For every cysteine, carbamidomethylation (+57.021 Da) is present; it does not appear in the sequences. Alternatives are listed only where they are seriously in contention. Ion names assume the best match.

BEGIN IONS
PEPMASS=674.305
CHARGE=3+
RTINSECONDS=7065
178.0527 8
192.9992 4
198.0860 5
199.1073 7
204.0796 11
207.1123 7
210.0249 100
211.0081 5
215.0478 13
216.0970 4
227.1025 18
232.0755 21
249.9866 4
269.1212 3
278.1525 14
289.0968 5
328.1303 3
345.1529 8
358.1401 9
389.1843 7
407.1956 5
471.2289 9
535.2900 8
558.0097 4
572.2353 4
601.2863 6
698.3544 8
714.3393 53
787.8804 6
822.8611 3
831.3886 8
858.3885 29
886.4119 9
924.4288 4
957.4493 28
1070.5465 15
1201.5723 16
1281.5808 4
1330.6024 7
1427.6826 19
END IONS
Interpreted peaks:
| m/z | ion |
|---|---|
| 198.0860 | QS-H2O internal |
| 199.1073 | PE-CO internal |
| 204.0796 | a2 |
| 216.0970 | QS internal |
| 227.1025 | PE internal |
| 232.0755 | b2 |
| 278.1525 | y2 |
| 289.0968 | CQ internal |
| 358.1401 | PEM internal |
| 389.1843 | y3-H2O |
| 407.1956 | y3 |
| 471.2289 | PEML internal |
| 535.2900 | y4 |
| 601.2863 | y9²⁺ |
| 698.3544 | y5 |
| 714.3393 | y11²⁺ |
| 787.8804 | y12²⁺ |
| 822.8611 | y13-NH3²⁺ |
| 831.3886 | y13²⁺ |
| 858.3885 | y6 |
| 886.4119 | y14-H2O²⁺ |
| 957.4493 | y7 |
| 1070.5465 | y8 |
| 1201.5723 | y9 |
| 1330.6024 | y10 |
| 1427.6826 | y11 |
Peptide: ACQSFPEMLVCYKEMK
Conf.: 99%
Modifications: only the fixed ones
Molecular formula: C87H137N21O26S4
Monoisotopic mass: 2019.8926 Da
Explained intensity: 66%
Cleavages seen: 13 of 15
Measured neutral mass: 2019.893 Da
Order taken from the database: A1-C2, M15-K16

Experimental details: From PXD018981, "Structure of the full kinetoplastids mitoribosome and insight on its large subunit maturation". Species in the dataset: Leishmania tarentolae and Trypanosoma cruzi cruzi. The proteins underwent trypsin digestion. Recorded on Q Exactive.